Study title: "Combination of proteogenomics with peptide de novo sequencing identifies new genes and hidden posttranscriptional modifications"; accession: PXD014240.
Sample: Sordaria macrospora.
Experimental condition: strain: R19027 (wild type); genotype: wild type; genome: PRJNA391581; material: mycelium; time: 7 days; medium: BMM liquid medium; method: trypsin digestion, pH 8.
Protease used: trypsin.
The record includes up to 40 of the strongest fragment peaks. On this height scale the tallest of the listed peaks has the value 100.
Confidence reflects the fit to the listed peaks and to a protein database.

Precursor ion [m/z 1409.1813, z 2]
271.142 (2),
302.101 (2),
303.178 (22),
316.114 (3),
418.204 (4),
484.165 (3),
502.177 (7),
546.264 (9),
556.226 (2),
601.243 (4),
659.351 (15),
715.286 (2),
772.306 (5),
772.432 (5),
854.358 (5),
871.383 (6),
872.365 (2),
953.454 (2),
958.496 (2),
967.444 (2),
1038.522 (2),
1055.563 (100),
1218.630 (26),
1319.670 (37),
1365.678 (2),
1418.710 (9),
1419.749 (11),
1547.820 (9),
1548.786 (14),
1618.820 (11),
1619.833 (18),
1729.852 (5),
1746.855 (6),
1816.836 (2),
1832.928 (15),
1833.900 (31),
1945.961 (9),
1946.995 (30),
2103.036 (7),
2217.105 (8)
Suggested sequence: AEDADVNGVLSQAEVTYPWLLQDGAR (90%)
Modified residues: none
Intensity explained: 81%
Source protein: ATP citrate synthase (acl2, A0A8S8ZNP2)
Protein's organism: Sordaria macrospora
Precursor neutral mass: 2816.348 Da
Specificity: one end was not made by the enzyme
Residues whose order the peaks leave open: A1-D3, A4-D5, A13-V15, G24-R26
Interpreted peaks:
271.142 (2) [internal VNG],
302.101 (2) [unknown],
303.178 (22) [y3],
316.114 (3) [b3],
418.204 (4) [y4],
484.165 (3) [b5-H2O],
502.177 (7) [b5],
546.264 (9) [y5],
556.226 (2) [unknown],
601.243 (4) [b6],
659.351 (15) [y6],
715.286 (2) [b7],
772.306 (5) [b8],
772.432 (5) [y7],
854.358 (5) [b9-NH3],
871.383 (6) [b9],
872.365 (2) [unknown],
953.454 (2) [unknown],
958.496 (2) [y8],
967.444 (2) [b10-NH3],
1038.522 (2) [y9-NH3],
1055.563 (100) [y9],
1218.630 (26) [y10],
1319.670 (37) [y11],
1365.678 (2) [unknown],
1418.710 (9) [unknown],
1419.749 (11) [unknown],
1547.820 (9) [unknown],
1548.786 (14) [unknown],
1618.820 (11) [y14],
1619.833 (18) [y14 13C],
1729.852 (5) [y15-NH3],
1746.855 (6) [y15],
1816.836 (2) [unknown],
1832.928 (15) [unknown],
1833.900 (31) [y16],
1945.961 (9) [unknown],
1946.995 (30) [y17],
2103.036 (7) [unknown],
2217.105 (8) [y20]